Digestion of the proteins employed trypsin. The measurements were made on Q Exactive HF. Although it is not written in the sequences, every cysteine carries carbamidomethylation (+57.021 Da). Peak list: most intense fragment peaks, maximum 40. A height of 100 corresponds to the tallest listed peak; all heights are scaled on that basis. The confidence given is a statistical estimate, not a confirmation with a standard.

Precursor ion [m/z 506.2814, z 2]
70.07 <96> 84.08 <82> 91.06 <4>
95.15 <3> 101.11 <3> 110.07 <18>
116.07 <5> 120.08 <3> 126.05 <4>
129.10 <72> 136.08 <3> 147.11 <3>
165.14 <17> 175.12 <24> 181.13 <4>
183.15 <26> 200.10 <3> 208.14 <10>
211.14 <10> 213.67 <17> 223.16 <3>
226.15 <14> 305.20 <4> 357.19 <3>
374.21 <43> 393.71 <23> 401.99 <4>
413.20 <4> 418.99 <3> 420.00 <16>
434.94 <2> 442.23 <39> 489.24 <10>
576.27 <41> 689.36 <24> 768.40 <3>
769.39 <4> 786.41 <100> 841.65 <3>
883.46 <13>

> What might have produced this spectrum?
KPPLSDAQR 0.99

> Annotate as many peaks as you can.
y1 = 175.12 | y3 = 374.21 | y4 = 489.24 | y5 = 576.27 | y6 = 689.36 | y7 = 786.41 | y7 2+ = 393.71 | y8 = 883.46 | y8 2+ = 442.23 | b2 = 226.15 | y3-NH3 = 357.19 | y7-H2O = 768.40 | y7-NH3 = 769.39 | b2-H2O = 208.14 | b3-H2O = 305.20 | a1 = 101.11 | int(PL-CO) = 183.15 | int(AQ) = 200.10 | int(PL) = 211.14 | int(PLSD) = 413.20 | P immonium = 70.07 | K-NH3 immonium = 84.08